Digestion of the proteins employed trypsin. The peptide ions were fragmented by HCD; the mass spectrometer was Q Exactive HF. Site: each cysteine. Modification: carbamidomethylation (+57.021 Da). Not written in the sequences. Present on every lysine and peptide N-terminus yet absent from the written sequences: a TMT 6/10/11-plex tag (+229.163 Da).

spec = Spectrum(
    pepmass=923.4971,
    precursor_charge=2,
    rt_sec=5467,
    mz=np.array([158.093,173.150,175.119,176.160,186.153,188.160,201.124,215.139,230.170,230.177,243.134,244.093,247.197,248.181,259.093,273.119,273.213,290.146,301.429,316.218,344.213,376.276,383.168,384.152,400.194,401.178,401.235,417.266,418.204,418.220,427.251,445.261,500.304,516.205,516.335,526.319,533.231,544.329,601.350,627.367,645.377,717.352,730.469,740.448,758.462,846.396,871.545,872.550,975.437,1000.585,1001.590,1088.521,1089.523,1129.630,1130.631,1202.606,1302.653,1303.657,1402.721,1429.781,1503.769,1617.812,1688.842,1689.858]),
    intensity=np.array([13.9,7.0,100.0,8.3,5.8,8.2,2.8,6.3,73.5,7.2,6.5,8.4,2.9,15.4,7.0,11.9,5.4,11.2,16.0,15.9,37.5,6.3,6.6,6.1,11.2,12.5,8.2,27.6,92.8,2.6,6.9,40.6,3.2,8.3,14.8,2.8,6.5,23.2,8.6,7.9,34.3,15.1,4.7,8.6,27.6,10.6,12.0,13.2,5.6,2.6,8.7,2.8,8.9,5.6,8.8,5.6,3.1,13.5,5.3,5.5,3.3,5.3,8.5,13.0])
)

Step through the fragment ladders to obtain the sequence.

With a charge of 2+, the precursor at m/z 923.4971 amounts to 1844.980 Da as a neutral molecule.

y series, read from the C-terminus, beginning at water plus a proton (19.018):
y1 175.119: +156.101 = R
y2 290.146: +115.027 = D
y3 418.204: +128.058 = Q
y4 533.231: +115.027 = D
y6 717.352: +184.121 = a gap that could be A + L/I
y7 846.396: +129.044 = E
y8 975.437: +129.041 = E
y9 1088.521: +113.084 = L/I
y11 1302.653: +214.132 = a gap that could be L/I + T
MH+ - last y ion: 543.33 = unidentified residues

b series from the N-terminal end, starting value H+ (1.007):
b1 344.213: +343.206 = N with the terminal +229.16
b2 445.261: +101.048 = T
b3 544.329: +99.068 = V
b4 645.377: +101.048 = T
b5 758.462: +113.085 = L/I
b6 871.545: +113.083 = L/I
b7 1000.585: +129.040 = E
b8 1129.630: +129.045 = E

These steps get as far as NTVTLLEE[gap 184.121]DQDR, leaving the gaps open. L = Leu or Ile.

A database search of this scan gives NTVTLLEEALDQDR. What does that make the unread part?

184.121 = AL (calculated 184.121)
Whole peptide: calculated 1844.968 Da, measured 1844.980.

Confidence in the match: 0.99
Fragment annotation: 158.09 = y1-NH3, 175.12 = y1, 201.12 = internal TV, 215.14 = internal TL, 230.17 = whole tag, 243.13 = internal LE, 244.09 = internal DQ, 259.09 = internal EE, 273.12 = y2-NH3, 290.15 = y2, 316.22 = a1, 344.21 = b1, 400.19 = y3-H2O, 401.18 = y3-NH3, 417.27 = a2, 418.20 = y3, 427.25 = b2-H2O, 445.26 = b2, 516.21 = y4-NH3, 516.34 = a3, 526.32 = b3-H2O, 533.23 = y4, 544.33 = b3, 627.37 = b4-H2O, 645.38 = b4, 717.35 = y6, 730.47 = a5, 740.45 = b5-H2O, 758.46 = b5, 846.40 = y7, 871.55 = b6, 872.55 = b6 isotope, 975.44 = y8, 1000.59 = b7, 1088.52 = y9, 1129.63 = b8, 1302.65 = y11